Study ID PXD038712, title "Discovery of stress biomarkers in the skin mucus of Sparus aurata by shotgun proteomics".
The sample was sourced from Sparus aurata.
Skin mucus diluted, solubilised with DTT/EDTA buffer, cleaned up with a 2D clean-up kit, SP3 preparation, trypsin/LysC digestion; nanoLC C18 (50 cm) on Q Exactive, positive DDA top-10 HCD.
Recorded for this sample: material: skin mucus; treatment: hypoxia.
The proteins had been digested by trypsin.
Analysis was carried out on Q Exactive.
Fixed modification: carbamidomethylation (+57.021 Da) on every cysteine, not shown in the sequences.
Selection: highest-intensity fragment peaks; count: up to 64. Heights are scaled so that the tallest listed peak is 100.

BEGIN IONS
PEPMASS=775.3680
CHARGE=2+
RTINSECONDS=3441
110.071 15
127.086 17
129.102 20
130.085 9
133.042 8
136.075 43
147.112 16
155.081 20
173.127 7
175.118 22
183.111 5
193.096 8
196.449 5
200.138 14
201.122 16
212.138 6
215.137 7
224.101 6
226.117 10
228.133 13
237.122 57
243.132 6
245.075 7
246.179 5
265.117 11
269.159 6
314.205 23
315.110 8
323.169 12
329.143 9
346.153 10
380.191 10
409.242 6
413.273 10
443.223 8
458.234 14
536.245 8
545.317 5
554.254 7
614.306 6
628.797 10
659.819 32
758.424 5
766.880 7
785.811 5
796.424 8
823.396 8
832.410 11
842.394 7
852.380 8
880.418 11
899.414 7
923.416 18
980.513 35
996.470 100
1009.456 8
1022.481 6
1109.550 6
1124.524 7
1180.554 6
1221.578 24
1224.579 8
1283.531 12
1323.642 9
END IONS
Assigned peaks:
y1 +R	175.118
y6	614.306
y8 +PM	842.394
y9 +G	899.414
y10 +P	996.470
y11 +Q	1124.524
y12 +P	1221.578
y13^2+ +P	659.819
b4	329.143
b6 +PQ	554.254
b6-H2O	536.245
PPQ internal	323.169
GPPQ internal	380.191
Possible sequences:
1. SSGPPQPGPMGPMGPR	99%
Modified residues: none
Chemical formula: C65H104N20O20S2
Cleavages seen: 8 of 15
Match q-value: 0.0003
Protein match: Collagen, type I, alpha 1b (COL1A1, A0A671YFV1)
Position in protein: 156-171
Protein's organism: Sparus aurata
Measured neutral mass: 1548.721 Da
Order not fixed by the main ion series: S1-G3, P9-M10, G11-P15
Further peaks fit a co-eluting peptide: LEEGTVAAQDEFSR/2 at m/z 776.37, with b2 243.132, y7 852.380, y8 923.416, y9 1022.481, y11 1180.554